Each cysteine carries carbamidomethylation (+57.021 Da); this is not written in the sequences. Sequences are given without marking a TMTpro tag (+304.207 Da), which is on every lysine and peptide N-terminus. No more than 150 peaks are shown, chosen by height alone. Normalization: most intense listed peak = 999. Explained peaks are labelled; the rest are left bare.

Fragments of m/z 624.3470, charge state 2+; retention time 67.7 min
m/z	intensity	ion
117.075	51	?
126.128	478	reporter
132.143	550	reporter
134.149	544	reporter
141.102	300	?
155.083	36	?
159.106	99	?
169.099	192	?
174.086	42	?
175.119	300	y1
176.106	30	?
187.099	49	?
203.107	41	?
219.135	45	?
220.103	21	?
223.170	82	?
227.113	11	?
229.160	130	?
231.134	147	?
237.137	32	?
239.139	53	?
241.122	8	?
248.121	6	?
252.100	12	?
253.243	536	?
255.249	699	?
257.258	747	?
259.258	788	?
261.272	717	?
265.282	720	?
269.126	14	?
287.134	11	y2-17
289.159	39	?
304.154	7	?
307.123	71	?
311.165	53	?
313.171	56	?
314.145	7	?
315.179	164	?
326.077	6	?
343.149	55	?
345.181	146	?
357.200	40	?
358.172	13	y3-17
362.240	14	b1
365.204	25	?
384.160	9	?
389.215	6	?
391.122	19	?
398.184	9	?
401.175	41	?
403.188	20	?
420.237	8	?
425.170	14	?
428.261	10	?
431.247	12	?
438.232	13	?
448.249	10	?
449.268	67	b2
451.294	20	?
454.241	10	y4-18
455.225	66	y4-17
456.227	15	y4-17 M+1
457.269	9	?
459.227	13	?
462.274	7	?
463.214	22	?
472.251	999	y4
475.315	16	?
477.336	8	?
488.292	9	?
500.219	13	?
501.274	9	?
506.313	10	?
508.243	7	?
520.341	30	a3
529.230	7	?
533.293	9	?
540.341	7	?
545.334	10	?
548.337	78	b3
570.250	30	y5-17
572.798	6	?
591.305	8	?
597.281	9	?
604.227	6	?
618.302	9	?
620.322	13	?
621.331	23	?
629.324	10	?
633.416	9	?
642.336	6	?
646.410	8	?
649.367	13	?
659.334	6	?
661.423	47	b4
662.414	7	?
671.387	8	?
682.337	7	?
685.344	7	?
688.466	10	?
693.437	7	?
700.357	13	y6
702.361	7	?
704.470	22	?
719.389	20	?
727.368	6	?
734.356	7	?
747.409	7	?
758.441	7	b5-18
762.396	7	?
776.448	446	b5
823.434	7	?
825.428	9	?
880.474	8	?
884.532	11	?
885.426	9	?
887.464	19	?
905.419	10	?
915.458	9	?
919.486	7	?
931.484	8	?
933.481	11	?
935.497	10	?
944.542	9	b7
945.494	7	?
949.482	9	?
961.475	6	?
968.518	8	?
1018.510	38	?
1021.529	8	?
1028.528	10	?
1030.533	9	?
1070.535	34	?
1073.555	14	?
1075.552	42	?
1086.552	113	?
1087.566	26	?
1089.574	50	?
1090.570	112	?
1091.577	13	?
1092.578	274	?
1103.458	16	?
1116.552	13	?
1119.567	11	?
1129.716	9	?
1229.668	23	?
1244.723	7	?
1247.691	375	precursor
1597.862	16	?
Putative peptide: GSVLDPAER
Confidence: 99%
Runners-up: none in contention
Formula: C47[13C]7H91N13[15N]2O18 | Precursor mass error: -3.8 ppm | Intensity explained: 34% | Neutral mass: 1246.679 Da | Specificity: one end was not made by the enzyme | Order taken from the database: P6-A7

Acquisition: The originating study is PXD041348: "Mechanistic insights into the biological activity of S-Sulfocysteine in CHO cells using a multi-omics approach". The specimen is from Cricetulus griseus. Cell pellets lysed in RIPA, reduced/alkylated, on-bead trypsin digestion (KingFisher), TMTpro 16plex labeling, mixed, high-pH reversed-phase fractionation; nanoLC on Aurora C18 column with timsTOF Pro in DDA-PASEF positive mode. Cleavage enzyme: trypsin. Acquisition instrument: timsTOF Pro.